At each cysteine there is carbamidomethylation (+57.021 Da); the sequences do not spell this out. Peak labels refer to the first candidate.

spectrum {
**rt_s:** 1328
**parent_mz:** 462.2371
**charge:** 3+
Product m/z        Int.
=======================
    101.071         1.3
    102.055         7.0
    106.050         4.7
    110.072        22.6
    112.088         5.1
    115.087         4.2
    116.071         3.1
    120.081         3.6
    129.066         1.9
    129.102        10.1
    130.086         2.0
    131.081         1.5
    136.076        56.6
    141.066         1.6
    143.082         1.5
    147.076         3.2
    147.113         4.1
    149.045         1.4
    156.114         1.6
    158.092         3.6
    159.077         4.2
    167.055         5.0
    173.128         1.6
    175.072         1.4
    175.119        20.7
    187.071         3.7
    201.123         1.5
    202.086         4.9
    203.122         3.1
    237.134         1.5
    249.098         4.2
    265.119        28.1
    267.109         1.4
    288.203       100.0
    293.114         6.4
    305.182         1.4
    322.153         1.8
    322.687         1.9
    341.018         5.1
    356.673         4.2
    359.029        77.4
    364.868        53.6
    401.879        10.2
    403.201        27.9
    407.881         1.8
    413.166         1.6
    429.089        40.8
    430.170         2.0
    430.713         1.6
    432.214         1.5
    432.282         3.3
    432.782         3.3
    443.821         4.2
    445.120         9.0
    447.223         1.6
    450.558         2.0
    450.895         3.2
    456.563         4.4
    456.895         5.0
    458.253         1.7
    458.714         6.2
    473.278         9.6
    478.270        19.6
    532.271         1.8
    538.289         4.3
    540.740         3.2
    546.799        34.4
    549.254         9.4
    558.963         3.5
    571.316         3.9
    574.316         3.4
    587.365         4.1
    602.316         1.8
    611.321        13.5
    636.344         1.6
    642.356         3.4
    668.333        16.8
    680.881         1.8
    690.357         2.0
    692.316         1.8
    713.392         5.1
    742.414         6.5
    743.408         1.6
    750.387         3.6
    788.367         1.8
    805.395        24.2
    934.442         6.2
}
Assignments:
y2: 288.203
imm. Y: 136.076
y9(3+): 364.868
y9(2+): 546.799
a2: 265.119
imm. H: 110.072
y1: 175.119
y8(2+): 478.270
y10(2+): 611.321
b9(2+): 549.254
imm. E: 102.055
y6: 742.414
b2: 293.114
imm. R-NH3: 112.088
p-NH3(3+) M+1: 456.895
p-NH3(3+): 456.563
y9-NH3(2+): 538.289
int EH-H2O: 249.098
y1-NH3: 158.092
b9-NH3(2+): 540.740
b3: 430.170
b5(2+): 322.153
y10(3+): 407.881
y4: 532.271
y10-H2O(2+): 602.316
int EH: 267.109
Call: YEHGRPLEDIR
P(correct): 99%
Monoisotopic mass: 1383.6895 Da | Error: -0.0 ppm | Matched intensity: 53% | Precursor neutral mass: 1383.689 Da

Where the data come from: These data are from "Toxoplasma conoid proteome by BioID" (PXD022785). Biological source: Toxoplasma gondii RH. Recorded for this sample: strain: RH Δku80 TATi; material: tachyzoites; treatment: biotin; dose: 150 µM; time: 24 h; medium: ED1 medium in human foreskin fibroblasts; extract: streptavidin pulldown. Digest: trypsin. Acquisition instrument: Q Exactive.